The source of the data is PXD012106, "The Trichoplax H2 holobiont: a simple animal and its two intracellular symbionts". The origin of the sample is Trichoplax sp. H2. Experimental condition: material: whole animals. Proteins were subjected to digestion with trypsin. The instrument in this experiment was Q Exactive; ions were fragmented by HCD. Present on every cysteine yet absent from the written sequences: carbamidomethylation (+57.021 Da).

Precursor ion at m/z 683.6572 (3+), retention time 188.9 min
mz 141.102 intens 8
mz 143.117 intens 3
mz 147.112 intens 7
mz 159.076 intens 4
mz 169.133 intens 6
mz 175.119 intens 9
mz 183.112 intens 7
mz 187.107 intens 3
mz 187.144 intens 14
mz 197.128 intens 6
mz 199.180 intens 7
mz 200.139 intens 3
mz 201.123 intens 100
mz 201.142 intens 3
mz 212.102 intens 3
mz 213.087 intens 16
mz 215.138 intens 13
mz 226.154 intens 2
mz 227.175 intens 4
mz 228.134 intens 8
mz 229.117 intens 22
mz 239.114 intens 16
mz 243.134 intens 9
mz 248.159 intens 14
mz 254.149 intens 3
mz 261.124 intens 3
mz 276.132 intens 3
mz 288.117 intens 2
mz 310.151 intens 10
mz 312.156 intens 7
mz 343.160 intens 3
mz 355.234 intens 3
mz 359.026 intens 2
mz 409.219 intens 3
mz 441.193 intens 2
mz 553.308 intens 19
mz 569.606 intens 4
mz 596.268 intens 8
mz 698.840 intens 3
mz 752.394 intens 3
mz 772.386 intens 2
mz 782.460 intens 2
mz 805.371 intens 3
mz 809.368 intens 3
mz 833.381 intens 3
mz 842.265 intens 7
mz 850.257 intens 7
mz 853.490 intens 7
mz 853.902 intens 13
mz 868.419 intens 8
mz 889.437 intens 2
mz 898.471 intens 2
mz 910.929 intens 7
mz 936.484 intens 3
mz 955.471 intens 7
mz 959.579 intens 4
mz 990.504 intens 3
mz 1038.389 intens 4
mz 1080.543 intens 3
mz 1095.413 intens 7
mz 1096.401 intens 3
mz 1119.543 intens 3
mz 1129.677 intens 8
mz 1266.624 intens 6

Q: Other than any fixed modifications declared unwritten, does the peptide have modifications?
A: Modifications to report: none.

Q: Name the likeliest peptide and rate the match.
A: DINPDVEFETHNYNITK, very high

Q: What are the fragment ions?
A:
  147.11 y1
  248.16 y2
  752.39 y6
  889.44 y7
  990.50 y8
  1119.54 y9
  1266.62 y10
  805.37 y13++
  853.90 y14++
  569.61 y14+++
  910.93 y15++
  229.12 b2
  343.16 b3
  201.12 a2
  312.16 internal PDV
  441.19 internal PDVE